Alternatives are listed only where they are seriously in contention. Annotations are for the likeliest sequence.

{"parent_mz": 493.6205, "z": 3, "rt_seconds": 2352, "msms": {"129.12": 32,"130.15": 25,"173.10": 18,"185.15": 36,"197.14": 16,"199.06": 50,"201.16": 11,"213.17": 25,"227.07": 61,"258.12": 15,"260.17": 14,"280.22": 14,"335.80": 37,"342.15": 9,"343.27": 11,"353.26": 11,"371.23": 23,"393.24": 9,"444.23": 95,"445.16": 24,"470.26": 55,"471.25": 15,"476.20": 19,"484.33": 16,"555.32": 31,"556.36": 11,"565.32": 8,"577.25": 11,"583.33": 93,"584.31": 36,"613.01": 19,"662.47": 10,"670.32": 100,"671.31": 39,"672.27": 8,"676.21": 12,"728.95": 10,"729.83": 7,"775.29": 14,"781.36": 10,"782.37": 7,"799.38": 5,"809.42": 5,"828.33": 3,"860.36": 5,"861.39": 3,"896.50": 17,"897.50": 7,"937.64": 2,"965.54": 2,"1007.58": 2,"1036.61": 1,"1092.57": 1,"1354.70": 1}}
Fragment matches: 260.17: y2+ +IK, 444.23: y4+ +PS, 670.32: y6+ +PE, 335.80: y6++, 799.38: y7+ +E, 896.50: y8+ +P, 676.21: y12++, 258.12: b2+ +KE, 371.23: b3+ +I, 470.26: b4+ +V, 583.33: b5+ +I, 809.42: b7+ +PE, 129.12: y1-H2O+, 781.36: y7-H2O+, 353.26: b3-H2O+, 565.32: b5-H2O+, 662.47: b6-H2O+, 343.27: a3+, 445.16: y4+ M+1, 471.25: b4+ M+1, 584.31: b5+ M+1, 671.31: y6+ M+1, 897.50: y8+ M+1
ID: KEIVIPEPEPSIK
Confidence: confident, 99%
Modifications: none; Calculated monoisotopic mass: 1477.8392 Da; Precursor mass error: +0.3 ppm; Explained intensity: 60%; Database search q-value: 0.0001; Observed mass: 1477.840 Da

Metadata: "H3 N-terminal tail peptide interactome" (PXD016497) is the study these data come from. Species: Xenopus laevis. Recorded for this sample: material: egg extract; extract: biotinylated H3.3 N-terminal tail peptide pull-down, streptavidin beads. Proteins were cut into peptides with trypsin. MS/MS on Orbitrap Fusion, fragmentation by HCD. Low-resolution MS/MS; allow 0.5 m/z on fragment masses.